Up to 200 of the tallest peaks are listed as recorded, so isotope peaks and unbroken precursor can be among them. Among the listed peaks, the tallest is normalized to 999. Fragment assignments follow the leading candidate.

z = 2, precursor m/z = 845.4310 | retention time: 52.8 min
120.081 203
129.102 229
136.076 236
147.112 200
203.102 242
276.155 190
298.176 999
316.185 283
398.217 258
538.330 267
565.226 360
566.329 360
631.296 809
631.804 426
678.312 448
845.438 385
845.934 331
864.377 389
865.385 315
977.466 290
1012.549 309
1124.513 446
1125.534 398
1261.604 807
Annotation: 147.11 -> y1, 276.16 -> y2, 565.23 -> y4, 678.31 -> y5, 864.38 -> y7, 977.47 -> y8, 1124.51 -> y9, 1261.60 -> y10, 631.30 -> y10^2, 203.10 -> b2, 316.19 -> b3, 566.33 -> b5, 1012.55 -> b9, 129.10 -> y1-H2O, 298.18 -> b3-H2O, 538.33 -> a5, 398.22 -> internal-LHF, 120.08 -> imm(F), 865.39 -> y7 M+1
Potential peptides:
1. TTLLHFIADIC[Carbamidomethyl]EEK (0.99)
PTMs: carbamidomethylation on C11
Calculated monoisotopic mass: 1688.8444 Da
Precursor error: +1.8 ppm
Explained intensity: 81%
Source protein: Protein diaphanous homolog 2 (DIAPH2, O60879)
Species: Homo sapiens
Observed mass: 1688.847 Da
Stretches of unproven order: A8-D9, C11-E12

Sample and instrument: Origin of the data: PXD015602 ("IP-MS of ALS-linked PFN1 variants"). Species sampled: Homo sapiens. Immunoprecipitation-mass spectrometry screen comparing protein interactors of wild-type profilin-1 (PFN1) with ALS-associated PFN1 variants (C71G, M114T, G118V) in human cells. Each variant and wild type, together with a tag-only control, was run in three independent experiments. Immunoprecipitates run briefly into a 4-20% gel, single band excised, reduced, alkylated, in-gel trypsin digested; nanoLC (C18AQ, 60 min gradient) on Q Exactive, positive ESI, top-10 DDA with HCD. Peptides were produced with trypsin as the protease. Instrument: Q Exactive (fragmentation by HCD).